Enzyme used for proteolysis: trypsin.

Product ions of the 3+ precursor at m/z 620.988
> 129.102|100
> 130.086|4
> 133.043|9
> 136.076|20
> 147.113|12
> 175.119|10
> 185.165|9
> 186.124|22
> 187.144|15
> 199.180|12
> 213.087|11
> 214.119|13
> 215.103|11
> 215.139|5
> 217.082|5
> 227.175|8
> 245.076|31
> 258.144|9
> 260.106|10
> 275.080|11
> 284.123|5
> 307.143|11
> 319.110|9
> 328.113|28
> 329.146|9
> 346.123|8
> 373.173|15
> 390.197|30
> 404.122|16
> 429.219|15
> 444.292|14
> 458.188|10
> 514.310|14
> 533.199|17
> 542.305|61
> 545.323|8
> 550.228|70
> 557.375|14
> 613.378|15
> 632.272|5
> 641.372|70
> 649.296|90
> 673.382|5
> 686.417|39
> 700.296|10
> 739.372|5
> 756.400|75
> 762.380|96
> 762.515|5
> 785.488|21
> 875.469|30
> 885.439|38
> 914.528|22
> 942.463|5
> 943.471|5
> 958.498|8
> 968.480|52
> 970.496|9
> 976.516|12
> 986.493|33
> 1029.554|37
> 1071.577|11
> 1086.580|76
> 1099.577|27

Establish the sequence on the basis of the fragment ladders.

Precursor record: m/z 620.988 | charge 3+ | neutral mass 1859.942 Da.

From a start of water plus a proton (19.018), the y ions read from the C-terminal end:
y1 147.113: +128.095 = K
y3 390.197: +243.084 = a mass that would fit D + Q, or E + N, or G + W
y4 550.228: +160.031 = C(+57.02)
y5 649.296: +99.068 = V
y6 762.380: +113.084 = L/I
y7 875.469: +113.089 = L/I
y8 976.516: +101.047 = T
Intact peptide (MH+) less the final y ion: 884.43 = residues not identified by this step

Series: b; read from: N-terminus; start: a proton (1.007):
b? 429.219: +428.212 = residues not identified by this step
b? 542.305: +113.086 = L/I
b? 641.372: +99.067 = V
b? 756.400: +115.028 = D
b? 885.439: +129.039 = E
b? 986.493: +101.054 = T
b? 1099.577: +113.084 = L/I

These singly charged ions give only part of the sequence: (428.212 Da)LVDETLLVC[Carbamidomethyl](243.084 Da)K. L = Leu or Ile.

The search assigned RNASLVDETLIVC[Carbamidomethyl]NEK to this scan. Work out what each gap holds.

Gap 428.212 -> RNAS (428.213)
Gap 243.084 -> NE (243.086)
The whole peptide comes to 1859.941 Da, against 1859.942 measured.

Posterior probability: 0.99
Explained peaks: y1-H2O = 129.102, y1-NH3 = 130.086, Imm-C(cam) = 133.043, y1 = 147.113, int. TL-CO = 187.144, int. LI-CO = 199.180, int. VD = 215.103, int. TL = 215.139, int. DE-CO = 217.082, int. LI = 227.175, int. DE = 245.076, y2-H2O = 258.144, int. VC[Carbamidomethyl] = 260.106, int. C[Carbamidomethyl]N = 275.080, int. DET-H2O = 328.113, int. DET = 346.123, y3-NH3 = 373.173, y3 = 390.197, int. C[Carbamidomethyl]NE = 404.122, b4 = 429.219, a5 = 514.310, y4-NH3 = 533.199, b5 = 542.305, y4 = 550.228, a6 = 613.378, y5-NH3 = 632.272, b6 = 641.372, y5 = 649.296, b7-NH3 = 739.372, b7 = 756.400, y6 = 762.380, y7 = 875.469, b8 = 885.439, y8-H2O = 958.498, b9-H2O = 968.480, y8 = 976.516, b9 = 986.493, a10 = 1071.577, b10 = 1099.577